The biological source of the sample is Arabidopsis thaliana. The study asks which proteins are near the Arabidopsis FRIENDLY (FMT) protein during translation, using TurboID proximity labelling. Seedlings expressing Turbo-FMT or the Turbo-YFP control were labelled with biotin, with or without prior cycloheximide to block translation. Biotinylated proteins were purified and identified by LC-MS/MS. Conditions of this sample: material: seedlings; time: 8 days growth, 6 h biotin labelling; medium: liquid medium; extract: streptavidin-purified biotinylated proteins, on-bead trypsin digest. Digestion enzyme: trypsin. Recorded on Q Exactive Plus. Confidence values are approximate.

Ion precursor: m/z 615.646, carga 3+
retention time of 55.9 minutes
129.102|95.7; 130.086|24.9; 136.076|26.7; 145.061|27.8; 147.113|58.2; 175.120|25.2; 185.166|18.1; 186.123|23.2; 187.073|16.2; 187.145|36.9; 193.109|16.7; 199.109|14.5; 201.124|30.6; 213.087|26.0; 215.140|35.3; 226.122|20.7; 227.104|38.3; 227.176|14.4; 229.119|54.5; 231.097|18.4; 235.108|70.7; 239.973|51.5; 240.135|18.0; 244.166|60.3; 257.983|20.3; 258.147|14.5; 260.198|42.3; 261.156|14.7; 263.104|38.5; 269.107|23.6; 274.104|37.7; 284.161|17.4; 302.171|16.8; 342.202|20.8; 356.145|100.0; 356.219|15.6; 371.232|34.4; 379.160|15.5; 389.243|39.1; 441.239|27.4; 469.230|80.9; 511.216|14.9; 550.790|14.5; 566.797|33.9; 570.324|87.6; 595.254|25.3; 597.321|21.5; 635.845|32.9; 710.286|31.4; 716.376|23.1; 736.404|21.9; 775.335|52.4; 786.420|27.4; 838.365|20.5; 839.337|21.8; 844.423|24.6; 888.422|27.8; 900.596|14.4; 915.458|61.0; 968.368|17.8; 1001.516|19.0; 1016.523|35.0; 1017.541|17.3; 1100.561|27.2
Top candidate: SGETSLAVGKTEDPTQPK [90%]
Modified residues: none
Formula: C77H129N21O31
Calculated monoisotopic mass: 1843.9163 Da
Share of listed intensity explained: 30%
Bond coverage: 8 of 17
Peak assignments:
y1	147.113
y2	244.166
y5	570.324
y8	915.458
y10	1100.561
y10^2	550.790
y12^2	635.845
y15^2	786.420
b2	145.061
b3	274.104
y1-H2O	129.102
y1-NH3	130.086
internal TSL-H2O	284.161
internal TSL	302.171
internal SLAV	371.232